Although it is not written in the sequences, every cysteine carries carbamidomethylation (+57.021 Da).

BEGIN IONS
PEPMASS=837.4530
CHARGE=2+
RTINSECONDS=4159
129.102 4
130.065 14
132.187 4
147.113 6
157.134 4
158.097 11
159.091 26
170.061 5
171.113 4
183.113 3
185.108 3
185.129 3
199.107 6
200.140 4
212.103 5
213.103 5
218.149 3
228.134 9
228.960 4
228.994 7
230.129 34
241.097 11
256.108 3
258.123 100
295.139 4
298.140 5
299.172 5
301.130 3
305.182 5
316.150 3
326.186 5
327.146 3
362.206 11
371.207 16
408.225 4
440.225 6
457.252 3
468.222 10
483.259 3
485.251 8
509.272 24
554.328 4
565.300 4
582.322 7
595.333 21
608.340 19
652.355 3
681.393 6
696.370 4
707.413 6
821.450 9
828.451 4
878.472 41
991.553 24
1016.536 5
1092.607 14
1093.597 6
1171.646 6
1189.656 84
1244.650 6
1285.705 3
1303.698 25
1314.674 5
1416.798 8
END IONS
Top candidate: WAINPTLGNVVFGSAK
Match confidence: very strong, 99%
Modifications: none
Formula: C78H120N20O21
Precursor error: -1.3 ppm
Cleavages seen: 14 of 15
Observed mass: 1672.891 Da
Residues whose order the peaks leave open: W1-A2
Ions assigned:
258.123 → b2
1189.656 → y12
878.472 → y9
230.129 → a2
159.091 → imm W
1303.698 → y13
991.553 → y10
509.272 → y5
595.333 → y12^2
608.340 → y6
371.207 → b3
1092.607 → y11
362.206 → y4
468.222 → b4-NH3
228.134 → internal IN
821.450 → y8
485.251 → b4
1416.798 → y14
582.322 → internal PTLGNV
707.413 → y7
199.107 → internal PT
147.113 → y1
1171.646 → y12-H2O
299.172 → internal AIN
305.182 → y3
212.103 → internal NP
200.140 → y2-H2O
157.134 → internal AI-CO
828.451 → prec-H2O^2
171.113 → internal LG
129.102 → y1-H2O
185.129 → internal AI
652.355 → y13^2
457.252 → a4
218.149 → y2
483.259 → internal PTLGN

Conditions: Experimental condition: organism: Metallosphaera javensis and Candidatus Micrarchaeota ARM-1; material: whole cells; treatment: co-culture with symbiont ARM-1. Digestion enzyme: trypsin. Spectra from Orbitrap Exploris 480, fragmentation method HCD.